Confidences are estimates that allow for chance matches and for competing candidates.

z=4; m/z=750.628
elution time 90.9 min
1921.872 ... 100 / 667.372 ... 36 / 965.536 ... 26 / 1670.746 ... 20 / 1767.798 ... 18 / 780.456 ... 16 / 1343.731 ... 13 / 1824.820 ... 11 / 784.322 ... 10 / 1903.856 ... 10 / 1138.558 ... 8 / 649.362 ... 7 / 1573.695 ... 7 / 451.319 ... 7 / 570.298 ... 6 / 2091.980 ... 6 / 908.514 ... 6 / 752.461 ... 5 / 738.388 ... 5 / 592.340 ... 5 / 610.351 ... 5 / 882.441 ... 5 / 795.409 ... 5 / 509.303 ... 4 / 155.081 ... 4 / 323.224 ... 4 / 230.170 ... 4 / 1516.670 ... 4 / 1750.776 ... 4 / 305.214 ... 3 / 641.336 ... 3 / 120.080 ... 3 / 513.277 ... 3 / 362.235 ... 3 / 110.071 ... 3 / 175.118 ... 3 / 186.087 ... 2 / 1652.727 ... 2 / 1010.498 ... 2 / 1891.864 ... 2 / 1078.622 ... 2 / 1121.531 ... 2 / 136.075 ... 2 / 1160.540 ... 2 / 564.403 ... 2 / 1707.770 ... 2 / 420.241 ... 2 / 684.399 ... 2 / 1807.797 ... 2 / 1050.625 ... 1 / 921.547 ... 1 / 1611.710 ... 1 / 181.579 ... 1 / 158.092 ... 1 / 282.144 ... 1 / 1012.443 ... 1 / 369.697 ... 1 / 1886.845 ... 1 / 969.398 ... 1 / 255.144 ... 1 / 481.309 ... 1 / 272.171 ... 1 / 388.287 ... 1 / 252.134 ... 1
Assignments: 120.080 immonium F, 155.081 PG internal, 158.092 y1-NH3, 175.118 y1, 186.087 QG internal, 252.134 PGP internal, 255.144 y2-NH3, 272.171 y2, 305.214 whole tag, 362.235 b1, 369.697 y8++, 481.309 a2, 509.303 b2, 513.277 y5, 570.298 y6, 592.340 b3-H2O, 610.351 b3, 641.336 y7, 649.362 b4-H2O, 667.372 b4, 738.388 y8, 752.461 a5, 780.456 b5, 795.409 y9, 882.441 y10, 908.514 b6, 965.536 b7, 1010.498 y12, 1050.625 a8, 1078.622 b8, 1121.531 y13-NH3, 1138.558 y13, 1516.670 y17, 1573.695 y18, 1652.727 y19-H2O, 1670.746 y19, 1750.776 y20-NH3, 1767.798 y20, 1807.797 y21-NH3, 1824.820 y21, 1903.856 y22-H2O, 1921.872 y22, 2091.980 y24
Candidate: [+304.2071]-GFTGLQGLPGPPGPSGDQGASGPAGPSGPR, carrying a sodium ion in place of a proton (+21.982 Da) at an undetermined site
How sure: 0.90
Taxon: Mus musculus | Neutral mass: 2998.483 Da

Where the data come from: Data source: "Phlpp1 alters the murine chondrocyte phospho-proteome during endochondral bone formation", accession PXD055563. Biological source: Mus musculus. Sample details: material: chondrocytes; extract: total protein (unenriched); fraction: 09. Proteins were digested with trypsin. MS used: Orbitrap Fusion Lumos.